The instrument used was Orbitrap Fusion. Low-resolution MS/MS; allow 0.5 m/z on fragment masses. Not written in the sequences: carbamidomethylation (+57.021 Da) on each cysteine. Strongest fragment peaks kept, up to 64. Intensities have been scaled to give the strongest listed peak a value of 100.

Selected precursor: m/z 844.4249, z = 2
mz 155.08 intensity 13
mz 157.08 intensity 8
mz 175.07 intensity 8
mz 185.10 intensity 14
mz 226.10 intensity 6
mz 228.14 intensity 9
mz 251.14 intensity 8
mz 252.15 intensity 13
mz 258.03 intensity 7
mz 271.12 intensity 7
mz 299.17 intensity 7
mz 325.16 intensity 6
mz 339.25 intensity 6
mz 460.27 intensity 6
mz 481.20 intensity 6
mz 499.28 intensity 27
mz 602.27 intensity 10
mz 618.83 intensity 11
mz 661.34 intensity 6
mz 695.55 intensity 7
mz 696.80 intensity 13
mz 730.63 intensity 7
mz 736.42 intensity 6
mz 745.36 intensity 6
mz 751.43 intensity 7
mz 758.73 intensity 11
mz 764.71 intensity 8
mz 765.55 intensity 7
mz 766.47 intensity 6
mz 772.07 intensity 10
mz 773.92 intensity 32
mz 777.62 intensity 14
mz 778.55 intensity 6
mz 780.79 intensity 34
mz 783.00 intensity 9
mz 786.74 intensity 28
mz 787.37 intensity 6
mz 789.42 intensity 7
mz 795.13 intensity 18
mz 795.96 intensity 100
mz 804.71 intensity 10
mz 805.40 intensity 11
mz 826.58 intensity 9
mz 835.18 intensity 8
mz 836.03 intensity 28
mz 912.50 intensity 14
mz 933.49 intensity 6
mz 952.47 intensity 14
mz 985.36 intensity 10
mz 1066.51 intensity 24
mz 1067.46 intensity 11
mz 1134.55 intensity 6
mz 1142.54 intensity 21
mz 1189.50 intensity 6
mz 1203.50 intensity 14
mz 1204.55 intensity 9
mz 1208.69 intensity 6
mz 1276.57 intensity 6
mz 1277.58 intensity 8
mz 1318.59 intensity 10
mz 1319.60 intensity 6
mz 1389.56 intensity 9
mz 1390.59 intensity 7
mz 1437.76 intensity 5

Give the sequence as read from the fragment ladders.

For precursor m/z 844.4249 and charge 2+: neutral mass 1686.835 Da.

The y series is read from the C-terminus and starts from water plus a proton (19.018):
y? 185.10: +166.08 = an unread stretch
y? 661.34: +476.24 = an unread stretch
y? 789.42: +128.08 = K/Q
y? 952.47: +163.05 = Y
y? 1066.51: +114.04 = N
y? 1203.50: +136.99 = H
y? 1318.59: +115.09 = D
y? 1389.56: +70.97 = A
Final y -> MH+: 298.28 = an unread stretch

From the N-terminus, the b series, with one proton (1.007) as its origin:
b? 157.08: +156.07 = a gap that may be R, or G + V (this step gives no order)
b? 228.14: +71.06 = A
b? 299.17: +71.03 = A
b? 736.42: +437.25 = an unread stretch
b? 1277.58: +541.16 = an unread stretch
Last b -> MH+ - H2O (whole peptide): 392.25 = an unread stretch

Between the cleavages of b 1277.58 and y 661.34, by the precursor mass: 250.07 = a gap that may be H + L/I, or S + Y (this step gives no order)
Between the cleavages of b 1277.58 and y 185.10, by the precursor mass: 226.17 = a gap that may be E + P, or L/I + L/I (this step gives no order)

Reading, N- to C-terminus: {156.07}AAADHNY(K/Q){250.07}{226.17}{166.08} (unresolved stretches are given as masses).

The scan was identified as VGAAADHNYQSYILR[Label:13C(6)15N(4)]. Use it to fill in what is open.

- VG: calculated 156.090, observed 156.07
- SY: calculated 250.095, observed 250.07
- IL: calculated 226.168, observed 226.17
- R[Label:13C(6)15N(4)]: calculated 166.109, observed 166.08
The whole peptide comes to 1686.835 Da, against 1686.835 measured.

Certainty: 0.99
Ions assigned: y1 (185.10) | y5 (661.34) | y6 (789.42) | y7 (952.47) | y8 (1066.51) | y9 (1203.50) | y9(2+) (602.27) | y10 (1318.59) | y11 (1389.56) | y11(2+) (695.55) | y14(2+) (795.13) | b2 (157.08) | b3 (228.14) | b4 (299.17) | b8 (736.42) | b12 (1277.58) | a4 (271.12) | y8 isotope (1067.46) | y9 isotope (1204.55) | y10 isotope (1319.60)